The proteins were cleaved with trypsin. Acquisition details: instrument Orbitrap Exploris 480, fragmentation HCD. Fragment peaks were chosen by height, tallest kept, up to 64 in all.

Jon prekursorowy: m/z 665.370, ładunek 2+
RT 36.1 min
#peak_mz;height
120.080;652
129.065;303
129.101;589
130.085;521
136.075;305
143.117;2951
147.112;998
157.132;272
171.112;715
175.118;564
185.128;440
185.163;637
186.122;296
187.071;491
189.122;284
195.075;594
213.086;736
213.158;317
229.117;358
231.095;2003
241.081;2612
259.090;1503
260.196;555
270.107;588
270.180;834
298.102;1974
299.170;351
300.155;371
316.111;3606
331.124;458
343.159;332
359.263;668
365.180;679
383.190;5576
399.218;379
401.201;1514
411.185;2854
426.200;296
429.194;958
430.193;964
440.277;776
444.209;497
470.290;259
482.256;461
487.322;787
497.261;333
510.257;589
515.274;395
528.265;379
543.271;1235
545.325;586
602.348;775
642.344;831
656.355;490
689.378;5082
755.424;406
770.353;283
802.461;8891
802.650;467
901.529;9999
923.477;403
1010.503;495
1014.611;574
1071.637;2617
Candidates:
1. EEGIVLSDQVLK | 0.90
Molecular formula: C58H100N14O21
Theoretical neutral mass: 1328.7187 Da
Share of listed intensity explained: 76%
Cleavages seen: 10 of 11
Precursor neutral mass: 1328.725 Da
Peak annotations: 129.101 -> y1-H2O | 130.085 -> y1-NH3 | 143.117 -> int. GI-CO | 147.112 -> y1 | 171.112 -> int. GI | 185.163 -> int. IV-CO | 187.071 -> int. EG | 213.158 -> int. IV | 231.095 -> a2 | 241.081 -> b2-H2O | 259.090 -> b2 | 260.196 -> y2 | 270.180 -> int. GIV | 298.102 -> b3-H2O | 300.155 -> int. EGI | 316.111 -> b3 | 331.124 -> int. SDQ | 343.159 -> int. DQV | 359.263 -> y3 | 399.218 -> int. EGIV | 401.201 -> a4 | 411.185 -> b4-H2O | 429.194 -> b4 | 430.193 -> int. SDQV | 444.209 -> int. LSDQ | 470.290 -> y4-NH3 | 487.322 -> y4 | 510.257 -> b5-H2O | 528.265 -> b5 | 602.348 -> y5 | 656.355 -> precursor-H2O++ | 689.378 -> y6 | 802.461 -> y7 | 901.529 -> y8 | 1014.611 -> y9 | 1071.637 -> y10